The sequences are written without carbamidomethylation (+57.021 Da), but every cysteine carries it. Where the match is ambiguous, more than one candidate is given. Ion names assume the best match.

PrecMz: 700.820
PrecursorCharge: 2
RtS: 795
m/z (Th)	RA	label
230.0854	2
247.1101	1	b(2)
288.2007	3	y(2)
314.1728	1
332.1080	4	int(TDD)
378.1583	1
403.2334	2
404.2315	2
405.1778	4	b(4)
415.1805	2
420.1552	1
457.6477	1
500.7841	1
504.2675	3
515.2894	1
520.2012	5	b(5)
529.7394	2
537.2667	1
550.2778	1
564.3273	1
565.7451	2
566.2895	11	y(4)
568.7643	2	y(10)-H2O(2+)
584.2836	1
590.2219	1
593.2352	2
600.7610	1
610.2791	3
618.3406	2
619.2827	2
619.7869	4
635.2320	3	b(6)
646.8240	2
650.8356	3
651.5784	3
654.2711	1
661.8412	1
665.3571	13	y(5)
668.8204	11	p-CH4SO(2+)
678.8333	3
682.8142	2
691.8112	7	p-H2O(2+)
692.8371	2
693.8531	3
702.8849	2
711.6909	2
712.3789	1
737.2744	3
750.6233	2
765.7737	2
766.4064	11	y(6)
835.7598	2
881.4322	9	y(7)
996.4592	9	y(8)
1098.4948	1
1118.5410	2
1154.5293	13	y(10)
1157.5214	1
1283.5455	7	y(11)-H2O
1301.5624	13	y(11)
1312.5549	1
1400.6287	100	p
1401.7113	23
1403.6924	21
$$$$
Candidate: VM[Oxidation]GTDDTVYDIR
ID confidence: 99%
PTMs: oxidation on M2
Cleavages seen: 8 of 11
Protein's organism: Akkermansia muciniphila
Neutral mass: 1399.625 Da
Termini: one end was not made by the enzyme
Order not shown by the fragments: G3-T4, Y9-D10, I11-R12

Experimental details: Source species: Akkermansia muciniphila ATCC BAA-835. Sample details: strain: ATCC BAA-835; treatment: monoculture; medium: BHI base medium; material: cell pellet; time: 24 h. Digestion: trypsin. The measurements were made on timsTOF Pro.